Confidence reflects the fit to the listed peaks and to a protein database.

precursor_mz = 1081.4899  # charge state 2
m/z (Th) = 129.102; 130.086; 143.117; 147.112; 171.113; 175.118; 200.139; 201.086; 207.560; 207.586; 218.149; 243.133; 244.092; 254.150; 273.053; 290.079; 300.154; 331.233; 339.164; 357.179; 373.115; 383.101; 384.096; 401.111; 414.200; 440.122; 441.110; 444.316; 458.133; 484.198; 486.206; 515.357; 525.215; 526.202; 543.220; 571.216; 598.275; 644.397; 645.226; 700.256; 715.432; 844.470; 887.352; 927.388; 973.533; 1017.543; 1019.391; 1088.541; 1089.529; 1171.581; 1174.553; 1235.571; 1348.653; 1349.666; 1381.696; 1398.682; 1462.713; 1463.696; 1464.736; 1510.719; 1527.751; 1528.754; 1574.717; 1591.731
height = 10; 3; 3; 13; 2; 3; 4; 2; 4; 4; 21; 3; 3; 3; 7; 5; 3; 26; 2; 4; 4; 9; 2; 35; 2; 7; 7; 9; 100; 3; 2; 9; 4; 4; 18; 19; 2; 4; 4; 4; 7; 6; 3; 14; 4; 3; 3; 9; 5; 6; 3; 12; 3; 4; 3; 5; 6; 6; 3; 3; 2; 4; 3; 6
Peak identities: 129.102 (y1-H2O), 130.086 (y1-NH3), 143.117 (internal-GI-CO), 147.112 (y1), 171.113 (internal-GI), 200.139 (y2-H2O), 201.086 (internal-EA), 218.149 (y2), 243.133 (internal-IE), 244.092 (internal-EN), 273.053 (b2), 300.154 (internal-GIE), 331.233 (y3), 339.164 (internal-IEN-H2O), 357.179 (internal-IEN), 373.115 (a3), 383.101 (b3-H2O), 401.111 (b3), 414.200 (internal-GIEN), 440.122 (b4-H2O), 441.110 (b4-NH3), 444.316 (y4), 458.133 (b4), 515.357 (y5), 543.220 (a5), 571.216 (b5), 644.397 (y6), 700.256 (b6), 715.432 (y7), 844.470 (y8), 927.388 (b8), 1088.541 (y10), 1171.581 (y11-CH4SO), 1235.571 (y11), 1348.653 (y12), 1349.666 (y12 isotope), 1462.713 (y13), 1527.751 (y14-CH4SO), 1528.754 (y14-CH4SO isotope), 1574.717 (y14-NH3), 1591.731 (y14)
Match: C[Pyro-carbamidomethyl]EQGIENLM[Oxidation]DEEAEAIIAK
Match confidence: 75%
Also possible: nothing close
Precursor neutral mass: 2160.965 Da

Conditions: Peptides were produced with trypsin as the protease. Spectra from Q Exactive, fragmentation method HCD.